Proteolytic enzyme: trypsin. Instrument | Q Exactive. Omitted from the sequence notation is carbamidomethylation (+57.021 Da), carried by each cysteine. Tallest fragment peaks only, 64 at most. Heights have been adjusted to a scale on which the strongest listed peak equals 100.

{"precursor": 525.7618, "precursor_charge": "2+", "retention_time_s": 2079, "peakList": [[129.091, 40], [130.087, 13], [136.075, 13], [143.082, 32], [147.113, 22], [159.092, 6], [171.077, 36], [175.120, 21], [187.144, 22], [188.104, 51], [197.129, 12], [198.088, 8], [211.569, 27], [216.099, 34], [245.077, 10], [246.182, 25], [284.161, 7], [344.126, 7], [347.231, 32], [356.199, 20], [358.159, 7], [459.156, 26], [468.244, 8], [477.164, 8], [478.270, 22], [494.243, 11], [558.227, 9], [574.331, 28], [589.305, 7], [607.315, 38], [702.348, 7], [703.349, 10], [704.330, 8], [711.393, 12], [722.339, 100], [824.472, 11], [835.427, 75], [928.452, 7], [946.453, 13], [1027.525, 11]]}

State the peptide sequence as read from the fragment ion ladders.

The precursor sits at m/z 525.7618 with charge 2+, so the neutral mass is 1049.509 Da.

Here is the y series, read from the C-terminus and starting from water plus a proton (19.018):
y1 147.113: +128.095 = K
y2 246.182: +99.069 = V
y3 347.231: +101.049 = T
y4 478.270: +131.039 = M
y5 607.315: +129.045 = E
y6 722.339: +115.024 = D
y7 835.427: +113.088 = L/I
Difference between MH+ and the last y ion: 215.09 = possibly N + T, or Q + S

Partial sequence: <gap 215.09>LDEMTVK. Read L as L or I.

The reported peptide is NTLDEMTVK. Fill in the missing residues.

NT accounts for the 215.09 gap (calc. 215.091).
The whole peptide comes to 1049.506 Da, against 1049.509 measured.

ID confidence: very strong, 99%
Fragment ions:
130.09 y1-NH3
147.11 y1
188.10 a2
198.09 b2-H2O
216.10 b2
245.08 DE internal
246.18 y2
347.23 y3
477.16 DEMT internal
478.27 y4
589.31 y5-H2O
607.32 y5
704.33 y6-H2O
722.34 y6
835.43 y7